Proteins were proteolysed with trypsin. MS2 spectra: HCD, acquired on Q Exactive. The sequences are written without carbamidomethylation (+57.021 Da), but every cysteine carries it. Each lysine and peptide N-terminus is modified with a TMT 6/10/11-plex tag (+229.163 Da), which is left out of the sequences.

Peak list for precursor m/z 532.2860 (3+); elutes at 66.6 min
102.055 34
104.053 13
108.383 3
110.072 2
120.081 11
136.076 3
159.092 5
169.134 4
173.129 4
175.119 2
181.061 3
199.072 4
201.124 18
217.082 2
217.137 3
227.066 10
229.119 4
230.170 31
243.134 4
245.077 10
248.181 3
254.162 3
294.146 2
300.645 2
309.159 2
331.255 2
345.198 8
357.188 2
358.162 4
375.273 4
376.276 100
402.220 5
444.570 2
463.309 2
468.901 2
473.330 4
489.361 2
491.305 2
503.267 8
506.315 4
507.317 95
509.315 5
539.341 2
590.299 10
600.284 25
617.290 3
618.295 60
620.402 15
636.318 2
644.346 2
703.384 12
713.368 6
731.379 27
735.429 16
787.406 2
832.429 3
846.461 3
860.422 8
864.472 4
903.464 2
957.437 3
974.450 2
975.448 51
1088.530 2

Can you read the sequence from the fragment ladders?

The precursor sits at m/z 532.2860 with charge 3+, so the neutral mass is 1593.836 Da.

y series, read from the C-terminus, starting from water plus a proton (19.018):
y1 376.276: +357.258 = K(+229.16)
y2 507.317: +131.041 = M
y3 620.402: +113.085 = L/I
y4 735.429: +115.027 = D
y5 864.472: +129.043 = E
Subtract the last y ion from the whole peptide (MH+): 730.37 = unidentified residues

b ions in order from the N-terminus, measured from a proton (1.007):
b1 345.198: +344.191 = D with the terminal +229.16
b2 402.220: +57.022 = G
b4 618.295: +216.075 = a gap consistent with D + T, or E + S
b5 731.379: +113.084 = L/I
b6 860.422: +129.043 = E
b7 975.448: +115.026 = D
b8 1088.530: +113.082 = L/I
Beyond the last b ion, up to the whole peptide (MH+, less water): 488.30 = a gap consistent with K(+229.16) + M

From these steps alone: DG[216.075]LEDLMK. Leu and Ile weigh the same, so both are written L.

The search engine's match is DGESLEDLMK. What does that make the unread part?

216.075 = ES (calculated 216.075)
Total: 1593.833 Da calculated, 1593.836 Da from the precursor.

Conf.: 99%
Explained peaks:
- y1, 376.276
- y2, 507.317
- b4, 618.295
- b7, 975.448
- immonium E, 102.055
- intact tag, 230.170
- b5, 731.379
- b4-H2O, 600.284
- int SL, 201.124
- y4, 735.429
- y3, 620.402
- immonium M, 104.053
- a5, 703.384
- a4, 590.299
- int ED-H2O, 227.066
- int ED, 245.077
- a3, 503.267
- b6, 860.422
- b1, 345.198
- b5-H2O, 713.368
- b2, 402.220
- y5, 864.472
- int ES-H2O, 199.072
- int LE, 243.134
- int SL-CO, 173.129
- int DL, 229.119
- int LED, 358.162
- b7-H2O, 957.437
- y5-H2O, 846.461
- a6, 832.429
- y2++, 254.162
- b8, 1088.530
- int ES, 217.082